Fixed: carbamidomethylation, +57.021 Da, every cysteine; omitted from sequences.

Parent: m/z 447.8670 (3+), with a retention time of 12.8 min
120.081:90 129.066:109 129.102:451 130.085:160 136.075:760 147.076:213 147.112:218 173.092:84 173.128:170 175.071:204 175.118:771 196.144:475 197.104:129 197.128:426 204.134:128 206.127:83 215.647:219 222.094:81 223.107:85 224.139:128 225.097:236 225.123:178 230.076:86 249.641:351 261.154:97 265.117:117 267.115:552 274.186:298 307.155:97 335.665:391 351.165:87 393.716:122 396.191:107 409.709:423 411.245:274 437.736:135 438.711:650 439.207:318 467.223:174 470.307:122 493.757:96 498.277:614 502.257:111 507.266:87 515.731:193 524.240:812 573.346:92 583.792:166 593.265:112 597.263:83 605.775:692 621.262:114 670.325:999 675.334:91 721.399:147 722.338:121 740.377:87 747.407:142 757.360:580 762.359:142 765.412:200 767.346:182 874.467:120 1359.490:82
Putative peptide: MYNDASDDVRR [very strong]
Elemental formula: C53H84N18O21S | Calculated monoisotopic mass: 1340.5779 Da | Precursor error: +0.9 ppm | Matched intensity: 29% | Backbone bonds with an ion: 6 of 10 | Source protein: SGS domain-containing protein (CELE_D1054.3, Q18949) | Protein positions: 147-157 | Residues whose order the peaks leave open: A5-D8, V9-R10
Identified fragments:
120.081 90 ?
129.066 109 ?
129.102 451 ?
130.085 160 ?
136.075 760 immonium Y
147.076 213 ?
147.112 218 ?
173.092 84 ?
173.128 170 ?
175.071 204 ?
175.118 771 y1
196.144 475 ?
197.104 129 ?
197.128 426 ?
204.134 128 ?
206.127 83 ?
215.647 219 y3 2+
222.094 81 ?
223.107 85 ?
224.139 128 ?
225.097 236 ?
225.123 178 ?
230.076 86 ?
249.641 351 ?
261.154 97 ?
265.117 117 ?
267.115 552 a2
274.186 298 ?
307.155 97 ?
335.665 391 ?
351.165 87 ?
393.716 122 ?
396.191 107 ?
409.709 423 y7 2+
411.245 274 ?
437.736 135 ?
438.711 650 ?
439.207 318 ?
467.223 174 y8 2+
470.307 122 ?
493.757 96 ?
498.277 614 ?
502.257 111 ?
507.266 87 ?
515.731 193 y9-NH3 2+
524.240 812 y9 2+
573.346 92 ?
583.792 166 ?
593.265 112 ?
597.263 83 y10-NH3 2+
605.775 692 y10 2+
621.262 114 ?
670.325 999 ?
675.334 91 ?
721.399 147 ?
722.338 121 ?
740.377 87 ?
747.407 142 ?
757.360 580 ?
762.359 142 ?
765.412 200 ?
767.346 182 ?
874.467 120 ?
1359.490 82 ?

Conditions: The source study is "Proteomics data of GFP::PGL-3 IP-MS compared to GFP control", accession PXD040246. The sample under study is from Caenorhabditis elegans. Sample conditions: material: embryos; treatment: heat stress (26 °C); extract: GFP-Trap immunoprecipitation. Protein digestion was performed with trypsin. MS2 spectra: HCD, acquired on Orbitrap Exploris 480.